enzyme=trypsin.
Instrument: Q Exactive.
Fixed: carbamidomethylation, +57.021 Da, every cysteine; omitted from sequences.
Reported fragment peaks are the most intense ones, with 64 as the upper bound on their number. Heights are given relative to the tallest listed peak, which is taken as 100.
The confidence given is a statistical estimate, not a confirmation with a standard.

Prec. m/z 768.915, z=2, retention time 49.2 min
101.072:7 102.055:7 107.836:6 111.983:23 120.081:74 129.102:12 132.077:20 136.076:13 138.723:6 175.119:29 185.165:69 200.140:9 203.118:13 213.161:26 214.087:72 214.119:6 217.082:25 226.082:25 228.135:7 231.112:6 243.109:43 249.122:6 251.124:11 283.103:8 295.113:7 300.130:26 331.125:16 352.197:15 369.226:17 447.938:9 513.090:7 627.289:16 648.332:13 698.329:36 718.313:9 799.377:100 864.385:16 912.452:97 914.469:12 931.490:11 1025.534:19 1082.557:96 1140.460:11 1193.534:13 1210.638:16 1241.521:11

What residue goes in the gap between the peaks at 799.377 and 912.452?
Gap: 113.075 | Match: leucine or isoleucine (L/I) | Residue mass: 113.084

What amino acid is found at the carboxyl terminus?
It is arginine (R).

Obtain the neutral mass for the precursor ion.
That works out to 1535.815 Da: (m/z − 1.00728) × 2.

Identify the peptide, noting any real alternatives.
LVNQGLITASAYMR (high)

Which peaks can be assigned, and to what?
101.07 = Q immonium, 136.08 = Y immonium, 175.12 = y1, 185.17 = a2, 213.16 = b2, 214.12 = internal-VN, 243.11 = internal-NQ, 295.11 = internal-YM, 300.13 = internal-NQG, 627.29 = y5, 698.33 = y6, 799.38 = y7, 912.45 = y8, 1025.53 = y9, 1082.56 = y10, 1210.64 = y11

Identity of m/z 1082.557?
m/z 1082.557, ion y10, the last 10 residues (GLITASAYMR), charge 1+.

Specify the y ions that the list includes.
y1, y5, y6, y7, y8, y9, y10 and y11.

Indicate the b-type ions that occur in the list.
b2.

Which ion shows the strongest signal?
The peak at m/z 799.377 is assigned to y7, which represents the last 7 residues (TASAYMR), charge 1+.